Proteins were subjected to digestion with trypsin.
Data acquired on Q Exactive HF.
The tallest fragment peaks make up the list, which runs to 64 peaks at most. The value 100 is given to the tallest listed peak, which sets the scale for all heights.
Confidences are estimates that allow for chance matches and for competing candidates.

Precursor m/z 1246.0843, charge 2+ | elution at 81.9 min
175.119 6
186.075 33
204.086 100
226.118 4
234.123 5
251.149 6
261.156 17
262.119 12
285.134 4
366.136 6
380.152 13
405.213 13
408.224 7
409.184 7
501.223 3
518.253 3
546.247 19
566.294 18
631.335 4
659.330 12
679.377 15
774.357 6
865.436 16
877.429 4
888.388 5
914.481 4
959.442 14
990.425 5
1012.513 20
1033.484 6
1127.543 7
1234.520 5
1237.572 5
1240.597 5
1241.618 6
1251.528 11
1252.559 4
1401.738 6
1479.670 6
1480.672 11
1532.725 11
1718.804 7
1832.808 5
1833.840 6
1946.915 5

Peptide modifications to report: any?
Nope.

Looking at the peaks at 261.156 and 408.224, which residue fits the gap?
Subtraction gives 147.068, which matches the residue mass of phenylalanine (F) (147.068).

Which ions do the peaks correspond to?
y2+ 261.156
y3+ 408.224
y5+ 566.294
y6+ 679.377
y8+ 865.436
y9+ 1012.513
y10+ 1127.543
y13+ 1532.725
y16+ 1832.808
b2+ 262.119
b3+ 409.184
b4+ 546.247
b5+ 659.330
b6+ 774.357
b7+ 888.388
b8+ 959.442
b10+ 1251.528
b12+ 1479.670
b10-NH3+ 1234.520
b18-H2O++ 1033.484
a2+ 234.123
a4+ 518.253
a5+ 631.335
p-NH3++ 1237.572
internal HL 251.149
internal FH 285.134
b12+ iso1 1480.672

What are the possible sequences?
NFFHLDNAYELDFGELGTFNK
Confidence: 0.99
Close rivals: n/a